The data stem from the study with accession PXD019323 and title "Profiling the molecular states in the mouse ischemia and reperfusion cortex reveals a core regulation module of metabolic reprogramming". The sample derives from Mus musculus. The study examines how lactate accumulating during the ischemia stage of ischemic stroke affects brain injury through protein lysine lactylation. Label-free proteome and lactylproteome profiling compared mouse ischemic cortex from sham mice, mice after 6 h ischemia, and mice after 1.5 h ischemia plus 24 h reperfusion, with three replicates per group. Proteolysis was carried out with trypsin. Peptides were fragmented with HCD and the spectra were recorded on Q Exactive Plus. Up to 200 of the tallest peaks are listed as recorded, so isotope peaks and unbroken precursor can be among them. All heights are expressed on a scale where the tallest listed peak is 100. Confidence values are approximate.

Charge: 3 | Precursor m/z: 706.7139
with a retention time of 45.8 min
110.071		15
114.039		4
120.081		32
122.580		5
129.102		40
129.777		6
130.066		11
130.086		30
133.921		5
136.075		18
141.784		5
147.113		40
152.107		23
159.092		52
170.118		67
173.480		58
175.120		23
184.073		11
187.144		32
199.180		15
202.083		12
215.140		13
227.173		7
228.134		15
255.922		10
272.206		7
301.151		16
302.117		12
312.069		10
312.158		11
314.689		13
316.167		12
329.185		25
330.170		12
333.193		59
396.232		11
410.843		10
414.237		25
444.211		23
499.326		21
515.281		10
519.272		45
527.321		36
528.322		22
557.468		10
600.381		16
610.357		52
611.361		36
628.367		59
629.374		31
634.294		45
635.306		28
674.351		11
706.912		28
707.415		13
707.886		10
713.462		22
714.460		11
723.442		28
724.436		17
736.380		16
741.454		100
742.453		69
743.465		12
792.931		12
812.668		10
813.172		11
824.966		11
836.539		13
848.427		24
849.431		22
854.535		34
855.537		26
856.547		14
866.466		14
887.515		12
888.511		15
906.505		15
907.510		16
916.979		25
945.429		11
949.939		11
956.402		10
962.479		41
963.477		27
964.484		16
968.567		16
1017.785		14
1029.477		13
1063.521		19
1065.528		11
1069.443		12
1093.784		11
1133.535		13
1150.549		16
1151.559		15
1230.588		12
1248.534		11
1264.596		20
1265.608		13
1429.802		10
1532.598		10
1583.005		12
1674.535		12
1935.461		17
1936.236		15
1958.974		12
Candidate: KGDILTLLNSTNK(hib)DWWK (probable)
Modified residues: hydroxyisobutyrylation on K13 | Formula: C97H152N24O29 | Calculated monoisotopic mass: 2117.1157 Da | Bonds covered: 14 of 16 | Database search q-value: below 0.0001 | From protein: Spectrin alpha chain, non-erythrocytic 1 (Sptan1, P16546) | Location: 990-1006 | Observed mass: 2117.120 Da | Residues the ladder does not order: K1-D3
Assigned peaks: 129.10 = y1-H2O, 130.09 = y1-NH3, 147.11 = y1, 159.09 = imm W, 184.07 = internal-NS-H2O, 187.14 = internal-LT-CO, 202.08 = internal-NS, 215.14 = internal-LT, 228.13 = internal-LN, 301.15 = b3, 314.69 = b6^2+, 316.17 = y2-NH3, 329.19 = internal-NK(hib), 333.19 = y2, 396.23 = b4-H2O, 414.24 = b4, 444.21 = internal-NK(hib)D, 499.33 = a5, 519.27 = y3, 527.32 = b5, 528.32 = b5 M+1, 610.36 = b6-H2O, 611.36 = b6-H2O M+1, 628.37 = b6, 629.37 = b6 M+1, 634.29 = y4, 723.44 = b7-H2O, 724.44 = b7-NH3, 741.45 = b7, 742.45 = b7 M+1, 836.54 = b8-H2O, 848.43 = y5, 849.43 = y5 M+1, 854.54 = b8, 855.54 = b8 M+1, 856.55 = b8 M+2, 962.48 = y6, 963.48 = y6 M+1, 964.48 = y6 M+2, 968.57 = b9, 1063.52 = y7, 1133.54 = y8-NH3, 1150.55 = y8, 1151.56 = y8 M+1, 1264.60 = y9, 1265.61 = y9 M+1